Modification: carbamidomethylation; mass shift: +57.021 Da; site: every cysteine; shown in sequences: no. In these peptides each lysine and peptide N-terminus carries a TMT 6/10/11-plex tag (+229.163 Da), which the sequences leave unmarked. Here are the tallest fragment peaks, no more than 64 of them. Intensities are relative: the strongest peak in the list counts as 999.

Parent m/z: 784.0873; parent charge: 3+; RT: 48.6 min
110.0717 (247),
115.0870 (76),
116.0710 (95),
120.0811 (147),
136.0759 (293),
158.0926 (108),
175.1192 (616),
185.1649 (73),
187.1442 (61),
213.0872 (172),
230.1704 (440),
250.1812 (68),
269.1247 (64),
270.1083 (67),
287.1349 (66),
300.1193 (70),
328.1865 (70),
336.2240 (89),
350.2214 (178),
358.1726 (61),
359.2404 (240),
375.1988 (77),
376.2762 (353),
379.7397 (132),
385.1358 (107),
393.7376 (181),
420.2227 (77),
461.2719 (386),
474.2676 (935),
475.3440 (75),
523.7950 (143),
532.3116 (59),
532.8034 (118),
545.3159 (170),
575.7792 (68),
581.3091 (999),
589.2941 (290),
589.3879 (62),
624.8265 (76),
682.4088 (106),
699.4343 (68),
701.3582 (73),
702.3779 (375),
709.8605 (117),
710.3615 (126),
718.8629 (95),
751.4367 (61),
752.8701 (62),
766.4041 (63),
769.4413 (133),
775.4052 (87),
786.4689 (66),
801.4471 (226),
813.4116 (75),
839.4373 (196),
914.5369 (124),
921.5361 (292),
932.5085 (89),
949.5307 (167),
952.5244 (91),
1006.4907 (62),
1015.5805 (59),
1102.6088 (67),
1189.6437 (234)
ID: IRAESYPDSSTLVIDVAER
Confidence: 0.99
Could also be: none found
Theoretical neutral mass: 2349.2379 Da; Error: +0.9 ppm; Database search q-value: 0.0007; Protein: Myosin-binding protein C, slow-type (Mybpc1, A0A571BEN1); Protein positions: 560-578; Taxon: Mus musculus
What each peak is:
136.0759  imm. Y
158.0926  y1-NH3
175.1192  y1
213.0872  int. PD
230.1704  tag ion
250.1812  b2 2+
287.1349  y2-NH3
300.1193  int. PDS
328.1865  int. VID
350.2214  b4 2+
358.1726  y3-NH3
375.1988  y3
393.7376  b5 2+
474.2676  y4
523.7950  b7 2+
581.3091  b8 2+
589.2941  y5
624.8265  b9 2+
682.4088  b4-NH3
699.4343  b4
701.3582  y13 2+
702.3779  y6
709.8605  b11-H2O 2+
710.3615  b11-H2O 2+ isotope
718.8629  b11 2+
766.4041  b12-H2O 2+
769.4413  b5-NH3
775.4052  b12 2+
786.4689  b5
801.4471  y7
914.5369  y8
921.5361  a6
932.5085  b6-NH3
949.5307  b6
1015.5805  y9
1102.6088  y10
1189.6437  y11

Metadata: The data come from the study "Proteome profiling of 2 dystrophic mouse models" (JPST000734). The sample was sourced from Mus musculus. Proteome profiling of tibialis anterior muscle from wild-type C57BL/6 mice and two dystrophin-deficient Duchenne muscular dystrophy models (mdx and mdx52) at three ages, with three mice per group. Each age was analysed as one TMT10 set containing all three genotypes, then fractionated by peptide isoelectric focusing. The sample: strain: C57BL/6 background; material: tibialis anterior muscle; health: mixed: healthy and Duchenne muscular dystrophy models; time: 16 weeks of age; multiplexed genotypes: wild type, mdx, mdx52 (3 mice each); fraction: IEF fraction 30. Digestion was done with trypsin. Which instrument and fragmentation? Q Exactive and HCD.